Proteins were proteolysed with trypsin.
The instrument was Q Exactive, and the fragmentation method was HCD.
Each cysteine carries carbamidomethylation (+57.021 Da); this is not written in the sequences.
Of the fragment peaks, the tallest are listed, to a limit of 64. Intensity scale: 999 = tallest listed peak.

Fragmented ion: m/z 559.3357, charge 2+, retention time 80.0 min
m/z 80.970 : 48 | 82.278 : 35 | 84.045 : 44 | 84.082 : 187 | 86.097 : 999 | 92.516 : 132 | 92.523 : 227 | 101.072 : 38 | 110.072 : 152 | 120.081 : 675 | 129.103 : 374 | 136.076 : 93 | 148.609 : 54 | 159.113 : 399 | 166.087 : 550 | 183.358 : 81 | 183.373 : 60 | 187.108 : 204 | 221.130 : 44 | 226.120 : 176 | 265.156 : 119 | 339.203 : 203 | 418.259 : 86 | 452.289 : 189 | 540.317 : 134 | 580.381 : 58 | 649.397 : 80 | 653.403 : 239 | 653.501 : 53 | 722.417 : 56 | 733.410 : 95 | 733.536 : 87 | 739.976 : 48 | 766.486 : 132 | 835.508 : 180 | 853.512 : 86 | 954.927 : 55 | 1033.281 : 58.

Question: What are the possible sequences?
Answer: {"SVKPQILSVF": 0.99}

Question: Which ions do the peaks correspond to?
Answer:
* 84.045 = Imm-Q-NH3
* 84.082 = Imm-K-NH3
* 86.097 = Imm-L/I
* 101.072 = Imm-Q
* 120.081 = Imm-F
* 159.113 = a2
* 166.087 = y1
* 187.108 = b2
* 226.120 = internal PQ
* 265.156 = y2
* 339.203 = internal PQI
* 418.259 = b8-H2O++
* 452.289 = internal PQIL
* 540.317 = b5
* 653.403 = b6
* 766.486 = b7
* 835.508 = b8-H2O
* 853.512 = b8